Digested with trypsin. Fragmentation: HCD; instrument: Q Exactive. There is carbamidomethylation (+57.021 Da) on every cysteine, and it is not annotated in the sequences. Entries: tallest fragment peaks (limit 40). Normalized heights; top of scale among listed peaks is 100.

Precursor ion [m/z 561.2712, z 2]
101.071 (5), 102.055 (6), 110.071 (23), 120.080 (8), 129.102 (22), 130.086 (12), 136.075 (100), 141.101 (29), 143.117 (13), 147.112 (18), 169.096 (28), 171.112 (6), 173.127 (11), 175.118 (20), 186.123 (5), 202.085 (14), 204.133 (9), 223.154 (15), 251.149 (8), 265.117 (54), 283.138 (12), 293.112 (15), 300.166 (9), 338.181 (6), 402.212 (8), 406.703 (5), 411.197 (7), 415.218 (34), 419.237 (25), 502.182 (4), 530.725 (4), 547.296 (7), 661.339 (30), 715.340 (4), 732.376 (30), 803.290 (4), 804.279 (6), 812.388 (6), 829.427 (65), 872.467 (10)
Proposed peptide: YEPANQPFR
Probability correct: 99%
PTMs: none | Measured neutral mass: 1120.528 Da | Order taken from the database: Y1-E2, P7-F8
Explained peaks: [(175.118, "y_1"), (419.237, "y_3"), (547.296, "y_4"), (661.339, "y_5"), (732.376, "y_6"), (829.427, "y_7"), (415.218, "y_7^2"), (293.112, "b_2"), (402.212, "y_3-NH3"), (406.703, "y_7-NH3^2"), (265.117, "a_2"), (141.101, "int(PA-CO)"), (169.096, "int(PA)"), (283.138, "int(PAN)"), (411.197, "int(PANQ)"), (101.071, "immonium Q"), (102.055, "immonium E"), (120.080, "immonium F"), (136.075, "immonium Y")]